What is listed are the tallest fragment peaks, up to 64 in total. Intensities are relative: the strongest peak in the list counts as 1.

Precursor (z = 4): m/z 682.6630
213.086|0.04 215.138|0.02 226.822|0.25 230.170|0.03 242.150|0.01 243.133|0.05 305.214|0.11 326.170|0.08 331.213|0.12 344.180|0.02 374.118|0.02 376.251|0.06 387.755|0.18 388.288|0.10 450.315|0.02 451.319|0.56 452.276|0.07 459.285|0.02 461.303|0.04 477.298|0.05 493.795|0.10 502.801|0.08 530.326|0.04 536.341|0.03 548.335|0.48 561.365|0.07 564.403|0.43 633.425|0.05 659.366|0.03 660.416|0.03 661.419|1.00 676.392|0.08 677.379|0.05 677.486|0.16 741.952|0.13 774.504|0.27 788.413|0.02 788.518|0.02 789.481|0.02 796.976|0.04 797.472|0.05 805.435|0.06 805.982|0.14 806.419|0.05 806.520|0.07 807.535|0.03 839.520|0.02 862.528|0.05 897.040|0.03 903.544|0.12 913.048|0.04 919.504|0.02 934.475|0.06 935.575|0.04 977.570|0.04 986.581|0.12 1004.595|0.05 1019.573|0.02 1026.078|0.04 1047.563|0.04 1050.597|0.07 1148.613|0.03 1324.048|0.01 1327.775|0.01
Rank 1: [TMTpro]-ATALIETLQK[TMTpro]DEELLK[TMTpro] (confidence 99%)
Mods: a TMTpro tag on the N-terminus, a TMTpro tag on K10 and a TMTpro tag on K16; Precursor mass error: -0.8 ppm; Bond coverage: 14 of 15; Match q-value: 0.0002; Order taken from the database: none
Explained peaks: 215.138: TL internal, 242.150: LQ internal, 243.133: IE internal, 305.214: cleaved tag, 326.170: IET-18 internal, 344.180: IET internal, 374.118: DEE internal, 376.251: b(1), 451.319: y(1), 459.285: b(2)-18, 477.298: b(2), 530.326: b(3)-18, 548.335: b(3), 561.365: QK[TMTpro] internal, 564.403: y(2), 633.425: a(4), 659.366: K[TMTpro]DE-18 internal, 661.419: b(4), 676.392: QK[TMTpro]D internal, 677.379: K[TMTpro]DE internal, 677.486: y(3), 741.952: y(7)^2+, 774.504: b(5), 788.518: y(4)-18, 789.481: LQK[TMTpro]D internal, 796.976: y(8)-18^2+, 797.472: y(8)-17^2+, 805.435: QK[TMTpro]DE internal, 805.982: y(8)^2+, 806.419: K[TMTpro]DEE internal, 839.520: b(10)^2+, 862.528: y(9)^2+, 897.040: b(11)^2+, 903.544: b(6), 913.048: y(10)^2+, 935.575: y(5), 977.570: y(11)^2+, 986.581: b(7)-18, 1004.595: b(7), 1026.078: b(13)^2+, 1050.597: y(6)

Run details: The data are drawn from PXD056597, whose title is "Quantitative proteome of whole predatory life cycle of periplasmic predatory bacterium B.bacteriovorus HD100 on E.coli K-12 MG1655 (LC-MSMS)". The origin of the sample is Bdellovibrio bacteriovorus HD100. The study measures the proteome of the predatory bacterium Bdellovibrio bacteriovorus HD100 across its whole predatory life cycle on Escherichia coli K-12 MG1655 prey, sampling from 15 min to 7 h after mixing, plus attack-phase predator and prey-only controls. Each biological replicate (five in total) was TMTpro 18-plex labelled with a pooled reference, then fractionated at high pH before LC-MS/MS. Experimental condition: strain: HD100 and K-12 MG1655; material: cell pellet; genotype: wild type; medium: Ca/HEPES buffer. Digestion of the proteins employed trypsin. Tandem mass spectra were obtained on Orbitrap Fusion Lumos.